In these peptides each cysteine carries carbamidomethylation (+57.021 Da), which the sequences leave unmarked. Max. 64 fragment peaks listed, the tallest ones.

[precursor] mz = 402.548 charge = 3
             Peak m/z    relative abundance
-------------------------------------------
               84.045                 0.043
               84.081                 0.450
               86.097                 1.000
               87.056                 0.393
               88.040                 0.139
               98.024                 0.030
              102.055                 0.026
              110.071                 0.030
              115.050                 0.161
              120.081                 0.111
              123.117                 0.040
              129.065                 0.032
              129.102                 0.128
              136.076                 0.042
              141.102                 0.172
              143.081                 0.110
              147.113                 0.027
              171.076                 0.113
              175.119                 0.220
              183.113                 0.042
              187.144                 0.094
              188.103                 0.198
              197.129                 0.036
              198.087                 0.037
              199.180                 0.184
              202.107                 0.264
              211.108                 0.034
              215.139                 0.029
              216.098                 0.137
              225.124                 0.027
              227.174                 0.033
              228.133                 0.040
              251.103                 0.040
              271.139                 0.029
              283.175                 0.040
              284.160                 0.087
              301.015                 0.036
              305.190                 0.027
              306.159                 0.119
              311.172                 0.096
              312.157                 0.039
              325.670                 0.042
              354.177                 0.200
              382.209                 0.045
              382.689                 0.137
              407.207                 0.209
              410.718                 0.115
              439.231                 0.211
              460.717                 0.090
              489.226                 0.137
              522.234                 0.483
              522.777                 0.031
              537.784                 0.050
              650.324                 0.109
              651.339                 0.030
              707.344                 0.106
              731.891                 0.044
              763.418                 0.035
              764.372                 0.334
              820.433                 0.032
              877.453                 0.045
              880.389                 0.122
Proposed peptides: {"NTLIK(gg)DTMR": "99%"}
Modifications: a diglycine remnant of ubiquitin on K5; Calculated monoisotopic mass: 1204.6234 Da; Cleavages seen: 7 of 8; Protein match: Exportin-T (Xpot, Q9CRT8); Species: Mus musculus; Neutral mass: 1204.622 Da; Residues whose order the peaks leave open: N1-T2
Fragment annotation: 86.097 is immonium L/I, 87.056 is a1+, 88.040 is immonium D, 175.119 is y1+, 187.144 is int. TL-CO, 188.103 is a2+, 197.129 is int. TL-H2O, 198.087 is b2-H2O+, 199.180 is int. LI-CO, 215.139 is int. TL, 216.098 is b2+, 227.174 is int. LI, 306.159 is y2+, 311.172 is b3-H2O+, 312.157 is b3-NH3+, 382.689 is y5++, 407.207 is y3+, 439.231 is y6++, 522.234 is y4+, 537.784 is y8-NH3++, 764.372 is y5+, 877.453 is y6+

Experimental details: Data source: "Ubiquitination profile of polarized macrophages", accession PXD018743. The sample was obtained from Mus musculus. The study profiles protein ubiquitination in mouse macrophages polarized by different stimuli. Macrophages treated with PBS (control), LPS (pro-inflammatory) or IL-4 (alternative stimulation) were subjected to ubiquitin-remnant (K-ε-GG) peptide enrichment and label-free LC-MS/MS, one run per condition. Experimental condition: material: macrophages; treatment: vehicle (PBS); extract: K-ε-GG ubiquitin remnant peptide enrichment. The protease here was trypsin. Spectra from Q Exactive, fragmentation method HCD.